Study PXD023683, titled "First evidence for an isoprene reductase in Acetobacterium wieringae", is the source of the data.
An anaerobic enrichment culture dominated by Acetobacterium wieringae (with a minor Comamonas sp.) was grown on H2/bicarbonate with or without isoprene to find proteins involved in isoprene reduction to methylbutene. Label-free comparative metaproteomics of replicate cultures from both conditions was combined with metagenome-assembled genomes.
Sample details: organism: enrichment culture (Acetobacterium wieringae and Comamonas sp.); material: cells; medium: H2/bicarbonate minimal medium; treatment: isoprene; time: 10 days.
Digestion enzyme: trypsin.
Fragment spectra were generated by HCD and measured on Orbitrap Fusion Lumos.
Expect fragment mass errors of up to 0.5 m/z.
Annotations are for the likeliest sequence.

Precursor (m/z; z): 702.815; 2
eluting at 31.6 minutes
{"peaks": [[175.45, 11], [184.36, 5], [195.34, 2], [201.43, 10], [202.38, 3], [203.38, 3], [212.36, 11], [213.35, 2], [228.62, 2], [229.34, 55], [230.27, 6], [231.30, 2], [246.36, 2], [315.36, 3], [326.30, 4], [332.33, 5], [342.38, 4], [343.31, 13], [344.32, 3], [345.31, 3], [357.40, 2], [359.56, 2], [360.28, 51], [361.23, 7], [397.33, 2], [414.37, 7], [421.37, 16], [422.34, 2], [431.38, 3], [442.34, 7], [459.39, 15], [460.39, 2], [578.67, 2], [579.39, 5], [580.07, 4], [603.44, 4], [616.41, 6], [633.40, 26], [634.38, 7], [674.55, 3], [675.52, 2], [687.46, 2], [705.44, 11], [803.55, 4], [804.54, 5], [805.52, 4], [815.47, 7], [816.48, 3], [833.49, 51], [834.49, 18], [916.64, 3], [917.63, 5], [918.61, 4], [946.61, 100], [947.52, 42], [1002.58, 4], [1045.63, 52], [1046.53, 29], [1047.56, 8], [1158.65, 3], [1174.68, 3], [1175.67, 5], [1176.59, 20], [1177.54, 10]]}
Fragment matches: {"y1+": 175.45, "y3+": 421.37, "y5+": 633.40, "y7+": 833.49, "y8+": 946.61, "y9+": 1045.63, "y10+": 1176.59, "b2+": 229.34, "b3+": 360.28, "b4+": 459.39, "y5-NH3+": 616.41, "y6-NH3+": 687.46, "y7-H2O+": 815.47, "y10-H2O+": 1158.65, "b2-NH3+": 212.36, "b3-H2O+": 342.38, "b3-NH3+": 343.31, "b4-NH3+": 442.34, "a2+": 201.43, "a3+": 332.33, "a4+": 431.38, "b3+ iso1": 361.23, "y3+ iso1": 422.34, "b4+ iso1": 460.39, "y5+ iso1": 634.38, "y7+ iso1": 834.49, "y8+ iso1": 947.52, "y9+ iso1": 1046.53, "y10+ iso1": 1177.54}
Proposed sequence: NNMVIEAPDMDR (very high, 99%)
PTMs: none; Monoisotopic mass: 1403.6173 Da; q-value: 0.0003; Observed mass: 1403.615 Da; Order not shown by the fragments: E6-A7, P8-D9, M10-D11